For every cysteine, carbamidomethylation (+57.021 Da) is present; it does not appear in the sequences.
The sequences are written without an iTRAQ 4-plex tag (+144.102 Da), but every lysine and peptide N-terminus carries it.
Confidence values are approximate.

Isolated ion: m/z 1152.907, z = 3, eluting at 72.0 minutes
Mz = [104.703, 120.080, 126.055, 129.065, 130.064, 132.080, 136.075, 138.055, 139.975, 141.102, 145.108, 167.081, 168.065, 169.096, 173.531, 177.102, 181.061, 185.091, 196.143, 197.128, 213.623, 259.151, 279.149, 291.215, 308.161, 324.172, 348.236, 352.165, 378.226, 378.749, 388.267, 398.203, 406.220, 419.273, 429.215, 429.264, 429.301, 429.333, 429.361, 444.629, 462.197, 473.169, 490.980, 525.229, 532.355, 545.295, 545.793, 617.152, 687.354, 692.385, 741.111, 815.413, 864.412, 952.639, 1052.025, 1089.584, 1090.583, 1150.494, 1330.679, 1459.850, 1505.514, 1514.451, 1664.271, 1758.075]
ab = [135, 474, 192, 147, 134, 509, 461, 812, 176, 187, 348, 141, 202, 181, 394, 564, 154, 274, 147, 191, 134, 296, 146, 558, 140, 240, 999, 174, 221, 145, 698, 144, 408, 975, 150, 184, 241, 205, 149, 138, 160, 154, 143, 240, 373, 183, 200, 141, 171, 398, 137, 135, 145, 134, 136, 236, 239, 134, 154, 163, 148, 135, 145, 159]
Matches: {"NFPPSQDASGDLYTTSSQLTLPATQCLAGK": "90%"}
Formula: C144[13C]6H238N38[15N]2O51S
Backbone bonds with an ion: 10 of 29
Source protein: Immunoglobulin heavy constant alpha 1 (IGHA1, P01876)
Location: 52-81
Neutral mass: 3455.699 Da
Stretches of unproven order: P3-S5, D7-L21, P22-Q25
Peak assignments:
y1	291.22
y2	348.24
y3	419.27
y4	532.36
y5	692.39
y9	1089.58
y9(2+)	545.30
b1	259.15
b2	406.22
b5	687.35
b6	815.41
a2	378.23
int. PATQ	398.20
int. FPPS	429.22
int. PPSQD	525.23
imm(F)	120.08
imm(Y)	136.08
cleaved tag	145.11
y9(2+)+i	545.79
y9+i	1090.58

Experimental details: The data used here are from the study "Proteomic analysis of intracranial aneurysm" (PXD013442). The sample was sourced from Homo sapiens. Conditions of this sample: material: brain vessel tissue; groups in itraq mix: control and three intracranial aneurysm subgroups (pooled). Protein digestion was performed with trypsin. Tandem mass spectra were obtained on LTQ Orbitrap by means of HCD fragmentation.